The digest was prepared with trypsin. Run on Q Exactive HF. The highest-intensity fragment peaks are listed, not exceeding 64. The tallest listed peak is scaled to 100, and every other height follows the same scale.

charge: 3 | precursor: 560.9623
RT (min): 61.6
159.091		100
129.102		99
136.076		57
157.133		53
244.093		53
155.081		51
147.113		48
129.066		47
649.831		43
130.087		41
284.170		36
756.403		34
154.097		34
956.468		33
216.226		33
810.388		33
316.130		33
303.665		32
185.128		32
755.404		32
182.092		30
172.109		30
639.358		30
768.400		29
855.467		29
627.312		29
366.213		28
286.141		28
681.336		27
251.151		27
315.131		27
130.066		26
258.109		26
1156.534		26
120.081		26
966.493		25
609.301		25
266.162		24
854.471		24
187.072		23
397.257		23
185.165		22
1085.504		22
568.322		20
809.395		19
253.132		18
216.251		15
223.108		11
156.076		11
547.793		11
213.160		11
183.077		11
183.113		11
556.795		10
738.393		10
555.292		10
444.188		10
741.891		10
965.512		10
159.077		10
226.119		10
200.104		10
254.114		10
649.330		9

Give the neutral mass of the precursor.
A neutral mass of 1679.865 Da follows from (m/z − 1.00728) × 3.

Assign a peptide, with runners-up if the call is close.
QAALWEQVKDDLHK (0.99)

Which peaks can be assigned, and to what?
129.10 y1-18; 130.09 y1-17; 147.11 y1; 159.09 Imm-W; 172.11 a2; 182.09 b2-18; 183.08 b2-17; 200.10 b2; 253.13 b3-18; 254.11 b3-17; 266.16 y2-18; 284.17 y2; 366.21 b4-18; 397.26 y3; 444.19 internal-WEQ; 555.29 p-17^3; 609.30 y5-18; 627.31 y5; 649.33 y10^2; 681.34 b6-18; 755.40 y6; 768.40 y13-17^2; 809.40 b7-18; 810.39 b7-17; 854.47 y7; 965.51 y8-17

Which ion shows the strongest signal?
mz=159.091; ion=Imm-W; description=the immonium ion of tryptophan